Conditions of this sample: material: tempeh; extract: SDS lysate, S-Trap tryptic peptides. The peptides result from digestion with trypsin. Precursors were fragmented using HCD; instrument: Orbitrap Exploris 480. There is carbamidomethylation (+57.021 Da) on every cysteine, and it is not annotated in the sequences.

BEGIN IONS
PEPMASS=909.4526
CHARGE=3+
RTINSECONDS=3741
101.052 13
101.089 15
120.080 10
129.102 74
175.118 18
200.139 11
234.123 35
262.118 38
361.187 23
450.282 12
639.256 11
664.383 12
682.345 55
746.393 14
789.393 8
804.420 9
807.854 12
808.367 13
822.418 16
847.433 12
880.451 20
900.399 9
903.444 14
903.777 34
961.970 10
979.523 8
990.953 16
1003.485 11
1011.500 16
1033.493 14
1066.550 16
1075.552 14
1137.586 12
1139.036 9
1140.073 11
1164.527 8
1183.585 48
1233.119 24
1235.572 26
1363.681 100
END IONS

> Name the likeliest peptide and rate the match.
NFVSEKVNDMAKPEASVTDVDFKR (near certain)

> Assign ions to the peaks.
120.080 (immonium F) | 175.118 (y(1)) | 200.139 (internal AK) | 234.123 (a(2)) | 262.118 (b(2)) | 361.187 (b(3)) | 450.282 (y(3)) | 664.383 (y(5)) | 746.393 (y(13)^2+) | 789.393 (y(21)^3+) | 804.420 (b(7)) | 822.418 (y(22)^3+) | 847.433 (y(15)^2+) | 880.451 (y(7)) | 903.444 (parent-H2O^3+) | 903.777 (parent-NH3^3+) | 961.970 (y(17)^2+) | 979.523 (y(8)) | 1011.500 (y(18)^2+) | 1033.493 (b(9)) | 1066.550 (y(9)) | 1075.552 (y(19)^2+) | 1137.586 (y(10)) | 1139.036 (b(21)^2+) | 1140.073 (y(20)^2+) | 1164.527 (b(10)) | 1183.585 (y(21)^2+) | 1233.119 (y(22)^2+) | 1235.572 (b(11)) | 1363.681 (parent^2+)